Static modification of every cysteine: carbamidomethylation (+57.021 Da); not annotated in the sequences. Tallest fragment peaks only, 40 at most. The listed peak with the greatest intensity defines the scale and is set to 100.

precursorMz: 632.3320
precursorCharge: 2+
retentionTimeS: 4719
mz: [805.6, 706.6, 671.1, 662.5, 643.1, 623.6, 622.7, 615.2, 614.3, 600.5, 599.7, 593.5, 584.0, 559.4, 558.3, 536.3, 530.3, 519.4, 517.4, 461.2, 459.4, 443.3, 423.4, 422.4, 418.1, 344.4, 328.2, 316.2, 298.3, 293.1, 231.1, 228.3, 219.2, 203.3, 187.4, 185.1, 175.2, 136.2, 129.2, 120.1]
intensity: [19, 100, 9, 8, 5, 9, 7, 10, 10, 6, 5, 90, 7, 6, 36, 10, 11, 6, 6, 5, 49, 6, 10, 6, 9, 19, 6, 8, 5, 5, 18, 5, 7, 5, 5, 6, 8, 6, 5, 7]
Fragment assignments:
175.2 → y1 +R
423.4 → y3 +TF
536.3 → y4 +L
593.5 → y5 +G
706.6 → y6 +I
805.6 → y7 +V
517.4 → y9++ +LD
231.1 → b2 +DD
344.4 → b3 +L
459.4 → b4 +D
558.3 → b5 +V
519.4 → y4-NH3
203.3 → a2
316.2 → a3
530.3 → a5
623.6 → p-H2O++
120.1 → Imm-F
559.4 → b5 isotope
Call: DDLDVIGLTFR (very strong, 99%)
Chemical formula: C56H90N14O19
Mass error: -1.0 ppm
Explained intensity: 74%
Bond coverage: 8 of 10
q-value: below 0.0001
Protein: Arrestin-C (Arr3, Q9EQP6)
Species: Mus musculus

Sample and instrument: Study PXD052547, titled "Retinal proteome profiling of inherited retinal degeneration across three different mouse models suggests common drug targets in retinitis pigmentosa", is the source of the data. The sample is from Mus musculus. Experimental condition: material: retina; genotype: RhoP23H/WT heterozygous; health: retinitis pigmentosa model (autosomal dominant). The proteins had been digested by trypsin. Fragmentation by HCD; spectra measured on Orbitrap Fusion Lumos. Fragment m/z values are accurate only to about 0.5.